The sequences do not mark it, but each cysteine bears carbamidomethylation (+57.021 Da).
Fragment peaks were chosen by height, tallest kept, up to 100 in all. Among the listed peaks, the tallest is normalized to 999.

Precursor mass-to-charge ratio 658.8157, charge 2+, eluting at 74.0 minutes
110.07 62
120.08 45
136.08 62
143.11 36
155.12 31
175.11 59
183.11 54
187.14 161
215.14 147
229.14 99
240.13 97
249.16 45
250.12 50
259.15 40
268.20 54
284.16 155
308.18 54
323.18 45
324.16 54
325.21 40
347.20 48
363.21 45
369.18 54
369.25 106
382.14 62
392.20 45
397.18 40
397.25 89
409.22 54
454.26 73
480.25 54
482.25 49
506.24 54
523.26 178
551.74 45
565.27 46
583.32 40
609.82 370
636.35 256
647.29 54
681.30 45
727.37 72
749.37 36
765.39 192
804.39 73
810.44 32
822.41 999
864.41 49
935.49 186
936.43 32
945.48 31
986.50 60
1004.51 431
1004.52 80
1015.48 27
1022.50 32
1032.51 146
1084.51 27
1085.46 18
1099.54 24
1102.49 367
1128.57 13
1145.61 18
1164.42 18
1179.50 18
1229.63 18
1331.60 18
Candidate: TLS[Phospho]LGELNYAR
Conf.: very strong, 99%
Elemental formula: C54H90N15O21P
Monoisotopic mass: 1315.6173 Da
Precursor error: -0.4 ppm
Intensity explained: 60%
Bond coverage: 7 of 10
Observed mass: 1315.617 Da
Identified fragments:
136.08,immonium Y
187.14,a2
215.14,b2
284.16,b3-H3PO4
382.14,b3
392.20,y3-NH3
397.25,b4-H3PO4
409.22,y3
454.26,b5-H3PO4
506.24,y4-NH3
523.26,y4
551.74,y9++
583.32,b6-H3PO4
609.82,precursor-H3PO4++
636.35,y5
765.39,y6
804.39,y7-H2O
810.44,b8-H3PO4
822.41,y7
935.49,y8
1004.52,y9-H3PO4
1085.46,y9-NH3
1102.49,y9

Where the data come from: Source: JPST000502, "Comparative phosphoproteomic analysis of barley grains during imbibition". Cleavage enzyme: trypsin. The mass spectrometer used for acquisition was TripleTOF 5600.